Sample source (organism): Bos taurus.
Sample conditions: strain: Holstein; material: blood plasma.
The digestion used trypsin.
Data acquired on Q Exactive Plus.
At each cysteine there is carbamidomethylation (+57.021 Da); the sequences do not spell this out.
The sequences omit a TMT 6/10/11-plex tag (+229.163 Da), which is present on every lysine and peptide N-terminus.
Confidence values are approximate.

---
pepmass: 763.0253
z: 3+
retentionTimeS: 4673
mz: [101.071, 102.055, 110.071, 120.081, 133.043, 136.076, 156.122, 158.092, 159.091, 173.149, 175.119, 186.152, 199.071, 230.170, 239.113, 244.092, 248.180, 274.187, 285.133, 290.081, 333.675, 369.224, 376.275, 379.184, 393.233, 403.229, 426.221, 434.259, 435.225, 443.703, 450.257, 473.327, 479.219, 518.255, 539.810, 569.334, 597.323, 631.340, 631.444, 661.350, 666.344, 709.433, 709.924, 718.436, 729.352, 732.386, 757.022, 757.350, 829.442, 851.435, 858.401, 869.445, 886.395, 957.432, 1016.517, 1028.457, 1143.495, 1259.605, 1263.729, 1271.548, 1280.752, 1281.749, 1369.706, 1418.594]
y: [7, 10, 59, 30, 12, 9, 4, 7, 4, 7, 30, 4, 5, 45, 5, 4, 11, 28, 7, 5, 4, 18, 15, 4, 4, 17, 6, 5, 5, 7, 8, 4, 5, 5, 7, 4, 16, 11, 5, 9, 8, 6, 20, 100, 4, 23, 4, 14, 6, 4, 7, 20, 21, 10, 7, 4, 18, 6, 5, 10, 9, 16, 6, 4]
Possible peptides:
1) YGFCEAADQFHTLDEVR: very strong
Modifications: only the fixed ones
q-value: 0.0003
Protein match: Complement component C8 gamma chain (C8G, A0A3Q1MRQ2)
Location: 335-351
Peak labels: 101.071 -> imm Q, 102.055 -> imm E, 110.071 -> imm H, 120.081 -> imm F, 133.043 -> imm C(cam), 136.076 -> imm Y, 158.092 -> y1-NH3, 175.119 -> y1, 230.170 -> whole tag, 239.113 -> int HT, 244.092 -> int DQ, 274.187 -> y2, 285.133 -> int FH, 290.081 -> int CE, 393.233 -> b1, 403.229 -> y3, 426.221 -> y7-H2O++, 435.225 -> y7++, 450.257 -> b2, 518.255 -> y4, 597.323 -> b3, 631.340 -> y5, 732.386 -> y6, 757.022 -> prec-H2O+++, 757.350 -> b4, 851.435 -> y7-H2O, 858.401 -> a5, 869.445 -> y7, 886.395 -> b5, 957.432 -> b6, 1016.517 -> y8, 1143.495 -> b8, 1259.605 -> y10, 1271.548 -> b9